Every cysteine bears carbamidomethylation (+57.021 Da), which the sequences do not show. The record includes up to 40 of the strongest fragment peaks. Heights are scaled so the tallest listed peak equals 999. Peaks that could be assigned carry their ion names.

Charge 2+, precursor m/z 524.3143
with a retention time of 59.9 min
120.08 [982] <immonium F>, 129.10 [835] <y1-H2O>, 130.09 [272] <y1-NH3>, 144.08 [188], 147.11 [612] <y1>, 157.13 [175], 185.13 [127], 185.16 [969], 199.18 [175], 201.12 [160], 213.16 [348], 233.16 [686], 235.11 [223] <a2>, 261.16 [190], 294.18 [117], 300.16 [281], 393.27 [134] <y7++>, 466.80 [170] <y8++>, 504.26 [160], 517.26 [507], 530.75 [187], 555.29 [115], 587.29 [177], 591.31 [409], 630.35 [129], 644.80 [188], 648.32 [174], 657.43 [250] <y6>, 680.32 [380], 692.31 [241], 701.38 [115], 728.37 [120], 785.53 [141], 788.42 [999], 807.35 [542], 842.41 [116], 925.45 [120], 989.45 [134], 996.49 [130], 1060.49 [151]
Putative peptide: DFKNVIAIK 0.99
Modified residues: none
Molecular formula: C49H82N12O13
Matched intensity: 29%
Bond coverage: 4 of 8
Measured neutral mass: 1046.614 Da
Residues whose order the peaks leave open: N4-I8
Probably co-isolated: VLADLAM(+15.99)NHPEAFK (3+), giving b2 213.16, y2 294.18, y5 591.31, y6 728.37, y7 842.41, y8 989.45, y9 1060.49

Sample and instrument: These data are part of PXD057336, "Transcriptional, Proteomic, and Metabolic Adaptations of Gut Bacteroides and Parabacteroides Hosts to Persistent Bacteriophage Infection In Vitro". The peptides result from digestion with trypsin. Which instrument and fragmentation? Orbitrap Exploris 480 and HCD.